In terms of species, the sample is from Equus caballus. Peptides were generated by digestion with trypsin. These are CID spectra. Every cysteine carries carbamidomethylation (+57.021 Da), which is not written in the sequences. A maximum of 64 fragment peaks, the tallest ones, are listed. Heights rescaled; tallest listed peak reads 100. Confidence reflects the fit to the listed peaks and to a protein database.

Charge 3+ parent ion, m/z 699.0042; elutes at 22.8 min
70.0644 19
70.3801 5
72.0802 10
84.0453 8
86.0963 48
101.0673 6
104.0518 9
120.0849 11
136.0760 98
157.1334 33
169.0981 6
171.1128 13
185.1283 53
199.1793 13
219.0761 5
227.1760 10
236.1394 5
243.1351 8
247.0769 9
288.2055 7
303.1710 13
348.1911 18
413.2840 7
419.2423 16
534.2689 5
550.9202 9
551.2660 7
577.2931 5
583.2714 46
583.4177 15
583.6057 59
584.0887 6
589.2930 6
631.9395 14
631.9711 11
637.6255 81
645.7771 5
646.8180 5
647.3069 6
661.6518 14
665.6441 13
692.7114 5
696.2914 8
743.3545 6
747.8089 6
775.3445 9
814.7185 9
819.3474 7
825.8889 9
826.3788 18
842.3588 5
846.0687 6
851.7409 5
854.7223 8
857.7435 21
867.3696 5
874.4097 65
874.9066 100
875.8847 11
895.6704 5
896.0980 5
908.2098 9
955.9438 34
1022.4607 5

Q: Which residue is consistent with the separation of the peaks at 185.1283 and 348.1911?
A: That is a gap of 163.0628, so it matches tyrosine (Y) (residue mass 163.0633).

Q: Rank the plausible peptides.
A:
* ALYPTQEDRDCVIDMLR, probability 99%

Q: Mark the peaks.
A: 70.0644 (imm(P)), 72.0802 (imm(V)), 84.0453 (imm(E-18)), 86.0963 (imm(L/I)), 104.0518 (imm(M)), 136.0760 (imm(Y)), 157.1334 (a2), 185.1283 (b2), 247.0769 (int DM), 288.2055 (y2), 348.1911 (b3), 419.2423 (y3), 534.2689 (y4), 583.2714 (y14^3), 583.6057 (y14^3 13C), 589.2930 (y9^2), 637.6255 (y15^3), 825.8889 (y13^2), 874.4097 (y14^2), 874.9066 (y14^2 13C), 955.9438 (y15^2)